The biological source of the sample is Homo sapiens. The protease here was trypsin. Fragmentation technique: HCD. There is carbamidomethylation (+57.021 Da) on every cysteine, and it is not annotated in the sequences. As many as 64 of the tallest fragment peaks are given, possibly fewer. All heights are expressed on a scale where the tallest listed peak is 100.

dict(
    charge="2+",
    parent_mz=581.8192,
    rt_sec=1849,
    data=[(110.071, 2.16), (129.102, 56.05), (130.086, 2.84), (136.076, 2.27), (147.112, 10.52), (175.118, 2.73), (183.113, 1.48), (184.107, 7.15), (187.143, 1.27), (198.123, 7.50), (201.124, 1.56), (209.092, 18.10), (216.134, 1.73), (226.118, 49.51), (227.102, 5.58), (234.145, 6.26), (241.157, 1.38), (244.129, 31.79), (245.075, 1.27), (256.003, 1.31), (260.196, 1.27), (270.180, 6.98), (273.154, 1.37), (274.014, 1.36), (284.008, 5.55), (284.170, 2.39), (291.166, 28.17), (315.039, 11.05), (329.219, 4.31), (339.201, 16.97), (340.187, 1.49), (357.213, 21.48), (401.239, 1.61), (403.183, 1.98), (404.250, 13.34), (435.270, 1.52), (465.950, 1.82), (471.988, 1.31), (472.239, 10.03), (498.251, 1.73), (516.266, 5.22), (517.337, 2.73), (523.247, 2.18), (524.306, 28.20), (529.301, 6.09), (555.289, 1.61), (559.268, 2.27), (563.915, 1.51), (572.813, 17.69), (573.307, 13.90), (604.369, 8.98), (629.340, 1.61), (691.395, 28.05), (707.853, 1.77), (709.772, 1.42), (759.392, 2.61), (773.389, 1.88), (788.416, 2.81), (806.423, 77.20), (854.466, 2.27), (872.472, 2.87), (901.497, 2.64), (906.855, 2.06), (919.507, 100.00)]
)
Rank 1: DKLN(deam)SSLIGSK (firm)
Formula: C49H87N13O19
Calculated monoisotopic mass: 1161.6241 Da
Error: -0.2 ppm
Share of listed intensity explained: 84%
Cleavages seen: 10 of 10
Measured neutral mass: 1161.624 Da
Fragment annotation: [(129.102, "y1-H2O"), (130.086, "y1-NH3"), (147.112, "y1"), (183.113, "internal SL-H2O"), (201.124, "internal SL"), (216.134, "a2"), (226.118, "b2-H2O"), (227.102, "b2-NH3"), (234.145, "y2"), (244.129, "b2"), (273.154, "y3-H2O"), (291.166, "y3"), (329.219, "a3"), (339.201, "b3-H2O"), (340.187, "b3-NH3"), (357.213, "b3"), (401.239, "internal SSLI"), (403.183, "internal LN(deam)SS"), (404.250, "y4"), (472.239, "b4"), (517.337, "y5"), (524.306, "y10++"), (559.268, "b5"), (572.813, "prec-H2O++"), (573.307, "prec-NH3++"), (604.369, "y6"), (691.395, "y7"), (759.392, "b7"), (788.416, "y8-H2O"), (806.423, "y8"), (854.466, "b8-H2O"), (872.472, "b8"), (901.497, "y9-H2O"), (919.507, "y9")]